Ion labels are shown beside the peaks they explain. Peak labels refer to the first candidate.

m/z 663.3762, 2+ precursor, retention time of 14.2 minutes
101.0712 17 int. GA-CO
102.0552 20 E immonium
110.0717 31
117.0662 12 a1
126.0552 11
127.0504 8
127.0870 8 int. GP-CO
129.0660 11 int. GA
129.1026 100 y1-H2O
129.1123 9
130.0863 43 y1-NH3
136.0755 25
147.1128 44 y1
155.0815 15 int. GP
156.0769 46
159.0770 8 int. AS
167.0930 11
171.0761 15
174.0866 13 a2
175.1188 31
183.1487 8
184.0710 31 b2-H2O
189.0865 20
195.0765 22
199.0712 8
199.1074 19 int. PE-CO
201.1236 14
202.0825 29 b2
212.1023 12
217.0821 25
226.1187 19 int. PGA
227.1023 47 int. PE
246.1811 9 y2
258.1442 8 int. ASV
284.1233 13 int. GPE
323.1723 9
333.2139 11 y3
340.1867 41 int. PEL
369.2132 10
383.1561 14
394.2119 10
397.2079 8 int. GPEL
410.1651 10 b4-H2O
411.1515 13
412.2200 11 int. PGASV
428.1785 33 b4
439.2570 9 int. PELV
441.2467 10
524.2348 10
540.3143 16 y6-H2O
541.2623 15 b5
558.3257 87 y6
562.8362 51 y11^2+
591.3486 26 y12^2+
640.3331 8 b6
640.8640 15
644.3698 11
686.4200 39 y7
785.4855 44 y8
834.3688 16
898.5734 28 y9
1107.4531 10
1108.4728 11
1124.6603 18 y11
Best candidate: [Carbamidomethyl]-SGPELVKPGASVK 0.80
Neutral mass: 1324.738 Da

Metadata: Proteins were cut into peptides with trypsin. Measured on Q Exactive HF (HCD).